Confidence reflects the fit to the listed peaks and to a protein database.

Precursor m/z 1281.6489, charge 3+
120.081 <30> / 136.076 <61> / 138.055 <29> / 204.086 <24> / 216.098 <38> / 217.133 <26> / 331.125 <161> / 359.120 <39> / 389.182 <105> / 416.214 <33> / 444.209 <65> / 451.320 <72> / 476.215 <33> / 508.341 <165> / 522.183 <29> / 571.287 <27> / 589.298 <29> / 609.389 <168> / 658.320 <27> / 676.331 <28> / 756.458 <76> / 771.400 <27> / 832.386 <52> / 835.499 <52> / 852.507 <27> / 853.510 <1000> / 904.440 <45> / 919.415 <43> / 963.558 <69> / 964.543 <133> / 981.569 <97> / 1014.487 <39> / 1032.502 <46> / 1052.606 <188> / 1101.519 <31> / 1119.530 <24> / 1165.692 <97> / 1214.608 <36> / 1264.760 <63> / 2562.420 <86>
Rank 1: SQDLPYQSLSIDTFSYLNDEYVVIAQPFTGK[TMTpro] - very high, 99%
Modifications: a TMTpro tag on K31 | Molecular formula: C170[13C]7H265N37[15N]2O56 | Error: -0.4 ppm | Bond coverage: 16 of 30 | From protein: Leucine-rich glioma-inactivated protein 1 (Lgi1, Q8K4Y5) | Protein's organism: Rattus norvegicus | Observed mass: 3841.925 Da | Order not shown by the fragments: S1-Q2, P5-Q7, I11-V22
Ions assigned: 451.320 -> y1 | 508.341 -> y2 | 609.389 -> y3 | 756.458 -> y4 | 853.510 -> y5 | 981.569 -> y6 | 1052.606 -> y7 | 1165.692 -> y8 | 1264.760 -> y9 | 216.098 -> b2 | 331.125 -> b3 | 444.209 -> b4 | 832.386 -> b7 | 919.415 -> b8 | 1032.502 -> b9 | 1119.530 -> b10 | 835.499 -> y5-H2O | 963.558 -> y6-H2O | 964.543 -> y6-NH3 | 1014.487 -> b9-H2O | 1101.519 -> b10-H2O | 1214.608 -> b11-H2O | 416.214 -> a4 | 359.120 -> internal NDE | 389.182 -> internal PYQ | 476.215 -> internal PYQS | 522.183 -> internal NDEY | 589.298 -> internal PYQSL | 676.331 -> internal PYQSLS | 120.081 -> imm F | 136.076 -> imm Y

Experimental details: The sample derives from Rattus norvegicus. Sample conditions: material: hippocampus; time: young adult (8 weeks old at start); tmt mix: ethanol gavage and water gavage rats; fraction: 24. Peptides were generated by digestion with trypsin. Acquisition was done on Q Exactive HF.